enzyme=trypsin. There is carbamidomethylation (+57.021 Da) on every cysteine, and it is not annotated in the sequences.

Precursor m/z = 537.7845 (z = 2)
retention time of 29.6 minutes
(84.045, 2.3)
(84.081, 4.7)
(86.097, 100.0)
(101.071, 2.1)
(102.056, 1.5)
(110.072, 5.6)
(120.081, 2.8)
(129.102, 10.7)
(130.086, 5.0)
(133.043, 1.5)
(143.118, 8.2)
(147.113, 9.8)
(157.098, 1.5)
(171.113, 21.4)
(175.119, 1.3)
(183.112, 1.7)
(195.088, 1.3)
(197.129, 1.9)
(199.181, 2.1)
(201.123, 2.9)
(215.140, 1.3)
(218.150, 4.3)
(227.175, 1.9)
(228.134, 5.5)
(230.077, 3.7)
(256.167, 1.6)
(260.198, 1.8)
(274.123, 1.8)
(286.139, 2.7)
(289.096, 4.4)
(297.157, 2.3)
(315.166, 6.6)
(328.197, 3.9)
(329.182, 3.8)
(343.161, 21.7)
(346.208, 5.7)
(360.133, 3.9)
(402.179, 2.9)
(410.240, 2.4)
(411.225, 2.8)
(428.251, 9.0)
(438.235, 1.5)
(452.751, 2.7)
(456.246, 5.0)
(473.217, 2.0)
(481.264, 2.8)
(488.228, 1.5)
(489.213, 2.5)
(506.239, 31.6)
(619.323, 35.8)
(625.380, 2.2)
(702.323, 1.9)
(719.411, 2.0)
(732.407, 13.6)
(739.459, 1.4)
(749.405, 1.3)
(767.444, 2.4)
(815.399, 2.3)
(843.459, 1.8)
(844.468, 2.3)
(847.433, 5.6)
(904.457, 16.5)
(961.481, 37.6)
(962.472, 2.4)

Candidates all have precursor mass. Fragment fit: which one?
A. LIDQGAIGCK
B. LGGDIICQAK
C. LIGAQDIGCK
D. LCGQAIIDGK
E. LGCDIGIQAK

B
Matches (b and y ions) = 3 for A, 13 for B, 3 for C, 3 for D and 6 for E.

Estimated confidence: high
Peak assignments: 84.045 imm(Q-NH3); 84.081 imm(K-NH3); 86.097 imm(L/I); 101.071 imm(Q); 129.102 y1-H2O; 130.086 y1-NH3; 133.043 imm(C(cam)); 143.118 a2; 147.113 y1; 171.113 b2; 199.181 int. II-CO; 201.123 y2-NH3; 218.150 y2; 227.175 int. II; 228.134 b3; 230.077 int. GGD; 274.123 int. IC; 286.139 int. GDI; 289.096 int. CQ; 315.166 a4; 328.197 y3-H2O; 329.182 y3-NH3; 343.161 b4; 346.208 y3; 360.133 int. CQA; 402.179 int. ICQ; 428.251 a5; 438.235 b5-H2O; 456.246 b5; 473.217 int. ICQA; 488.228 y4-H2O; 489.213 y4-NH3; 506.239 y4; 619.323 y5; 732.407 y6; 847.433 y7; 904.457 y8; 961.481 y9